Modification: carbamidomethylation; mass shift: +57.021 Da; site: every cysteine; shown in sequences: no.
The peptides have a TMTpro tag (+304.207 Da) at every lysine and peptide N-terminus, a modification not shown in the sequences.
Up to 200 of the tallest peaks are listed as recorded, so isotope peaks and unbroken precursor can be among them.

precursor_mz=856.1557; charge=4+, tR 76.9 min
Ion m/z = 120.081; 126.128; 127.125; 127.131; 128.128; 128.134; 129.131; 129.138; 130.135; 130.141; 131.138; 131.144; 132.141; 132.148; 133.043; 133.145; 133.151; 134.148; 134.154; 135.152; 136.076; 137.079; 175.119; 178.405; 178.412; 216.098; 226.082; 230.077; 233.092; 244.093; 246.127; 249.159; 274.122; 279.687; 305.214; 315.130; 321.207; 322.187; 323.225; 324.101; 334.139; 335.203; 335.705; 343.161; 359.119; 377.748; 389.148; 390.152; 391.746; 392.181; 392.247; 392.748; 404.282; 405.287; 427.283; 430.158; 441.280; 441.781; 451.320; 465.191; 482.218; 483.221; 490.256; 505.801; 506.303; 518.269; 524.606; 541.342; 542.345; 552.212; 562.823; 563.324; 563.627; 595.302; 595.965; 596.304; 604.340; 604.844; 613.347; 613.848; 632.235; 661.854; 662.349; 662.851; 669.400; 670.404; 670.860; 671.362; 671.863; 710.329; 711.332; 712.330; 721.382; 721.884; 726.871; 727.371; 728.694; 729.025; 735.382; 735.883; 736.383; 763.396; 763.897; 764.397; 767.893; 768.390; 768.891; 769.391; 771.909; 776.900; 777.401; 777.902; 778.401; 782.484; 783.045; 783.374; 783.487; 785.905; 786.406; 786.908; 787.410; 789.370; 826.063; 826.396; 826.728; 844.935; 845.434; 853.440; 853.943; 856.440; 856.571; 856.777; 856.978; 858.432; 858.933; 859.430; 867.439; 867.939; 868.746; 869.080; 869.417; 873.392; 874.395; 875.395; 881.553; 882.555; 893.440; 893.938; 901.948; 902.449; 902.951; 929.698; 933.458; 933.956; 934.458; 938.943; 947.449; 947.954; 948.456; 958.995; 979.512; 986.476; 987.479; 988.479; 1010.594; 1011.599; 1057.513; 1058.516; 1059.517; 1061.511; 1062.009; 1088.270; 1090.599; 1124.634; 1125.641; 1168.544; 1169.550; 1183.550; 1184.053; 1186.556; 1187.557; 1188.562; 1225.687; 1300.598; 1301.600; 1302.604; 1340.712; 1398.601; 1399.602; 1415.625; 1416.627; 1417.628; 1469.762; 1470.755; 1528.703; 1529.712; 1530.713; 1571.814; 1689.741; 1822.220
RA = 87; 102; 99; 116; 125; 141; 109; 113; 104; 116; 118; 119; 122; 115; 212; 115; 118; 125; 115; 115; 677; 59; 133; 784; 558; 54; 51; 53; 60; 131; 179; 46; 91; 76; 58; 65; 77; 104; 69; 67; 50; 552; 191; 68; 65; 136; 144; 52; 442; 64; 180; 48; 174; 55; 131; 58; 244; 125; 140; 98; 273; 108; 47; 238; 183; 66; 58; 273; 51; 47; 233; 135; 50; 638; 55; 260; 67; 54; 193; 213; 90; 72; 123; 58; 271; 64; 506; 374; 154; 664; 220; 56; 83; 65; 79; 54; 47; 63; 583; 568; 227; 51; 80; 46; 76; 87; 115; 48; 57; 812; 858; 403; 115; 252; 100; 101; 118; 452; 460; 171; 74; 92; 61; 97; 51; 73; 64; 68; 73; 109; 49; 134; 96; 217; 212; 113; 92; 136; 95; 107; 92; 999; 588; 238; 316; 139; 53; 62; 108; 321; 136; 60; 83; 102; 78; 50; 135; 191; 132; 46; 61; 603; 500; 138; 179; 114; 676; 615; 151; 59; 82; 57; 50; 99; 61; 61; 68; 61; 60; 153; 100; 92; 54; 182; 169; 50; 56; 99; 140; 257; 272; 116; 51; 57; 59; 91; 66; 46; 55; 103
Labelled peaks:
873.392,y6
777.401,b11-H2O++ isotope
776.900,b11-H2O++
136.076,Y immonium
1057.513,y8
710.329,y5
595.302,y4
1058.516,y8 isotope
986.476,y7
874.395,y6 isotope
735.382,b10++
735.883,b10++ isotope
335.203,b3++
670.860,b9++
987.479,y7 isotope
786.406,b11++ isotope
785.905,b11++
391.746,b4++
777.902,b11-H2O++ 2nd isotope
671.362,b9++ isotope
881.553,b5
482.218,y3
541.342,b2
1416.627,y11 isotope
669.400,b3
596.304,y4 isotope
1415.625,y11
782.484,b4
441.280,b5++
505.801,b6++
875.395,y6 2nd isotope
562.823,b7++
736.383,b10++ 2nd isotope
711.332,y5 isotope
858.432,b12-H2O++
613.848,b8++ isotope
133.043,C(cam) immonium
858.933,b12-H2O++ isotope
613.347,b8++
335.705,b3++ isotope
947.954,b13++ isotope
506.303,b6++ isotope
1300.598,y10
392.247,b4++ isotope
1010.594,b6
246.127,internal CI-CO
404.282,b1
786.908,b11++ 2nd isotope
1301.600,y10 isotope
671.863,b9++ 2nd isotope
1186.556,y9
1059.517,y8 2nd isotope
389.148,internal CID
128.134,reporter ion
1399.602,y11-NH3 isotope
882.555,b5 isotope
988.479,y7 2nd isotope
867.939,b12++ isotope
563.324,b7++ isotope
947.449,b13++
175.119,y1
948.456,b13++ 2nd isotope
244.093,internal EN
128.128,reporter ion
134.148,reporter ion
441.781,b5++ isotope
662.349,b9-NH3++
132.141,reporter ion
131.144,reporter ion
783.487,b4 isotope
131.138,reporter ion
133.151,reporter ion
130.141,reporter ion
1417.628,y11 2nd isotope
127.131,reporter ion
133.145,reporter ion
778.401,b11-H2O++ 3rd isotope
135.152,reporter ion
132.148,reporter ion
134.154,reporter ion
1011.599,b6 isotope
859.430,b12-H2O++ 2nd isotope
129.138,reporter ion
129.131,reporter ion
483.221,y3 isotope
322.187,y2
130.135,reporter ion
126.128,reporter ion
1187.557,y9 isotope
127.125,reporter ion
1398.601,y11-NH3
1124.634,b7
465.191,y3-NH3
867.439,b12++
1188.562,y9 2nd isotope
274.122,internal CI
1529.712,y12 isotope
120.081,F immonium
1062.009,b15++ isotope
726.871,b10-NH3++
787.410,b11++ 3rd isotope
661.854,b9-H2O++
343.161,internal VEN
1169.550,y9-H2O isotope
604.340,b8-H2O++
324.101,internal YC
1530.713,y12 2nd isotope
315.130,internal NEA
359.119,internal DNE
670.404,b3 isotope
392.181,internal LYD
1168.544,y9-H2O
1125.641,b7 isotope
1528.703,y12
1061.511,b15++
137.079,Y immonium isotope
305.214,whole tag
430.158,internal DNEA
662.851,b9-NH3++ isotope
1470.755,b10 isotope
1340.712,b9
712.330,y5 2nd isotope
405.287,b1 isotope
604.844,b8-H2O++ isotope
727.371,b10-NH3++ isotope
1225.687,b8
216.098,internal NT
230.077,internal DN
390.152,internal CID isotope
542.345,b2 isotope
1469.762,b10
226.082,internal EN-H2O
1302.604,y10 2nd isotope
938.943,b13-NH3++
392.748,b4++ 2nd isotope
552.212,internal YCID
Peptide call: VHQLVENTDETYCIDNEALYDICFR
Estimated probability: 0.99
Formula: C142[13C]7H226N36[15N]2O50S2 | Share of listed intensity explained: 81% | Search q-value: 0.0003 | Observed mass: 3420.594 Da | Order taken from the database: none

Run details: The sample derives from Homo sapiens. Recorded for this sample: strain: HCT116; material: cell lysate; extract: soluble fraction after 48-58 °C heat gradient; multiplexed treatments: water control, O-acetyl-ADP-ribose, ADP-ribose, nicotinamide, NAD, AMP (1 mM each). Proteins were proteolysed with trypsin. The mass spectrometer used was Orbitrap Fusion Lumos, with HCD as the fragmentation method.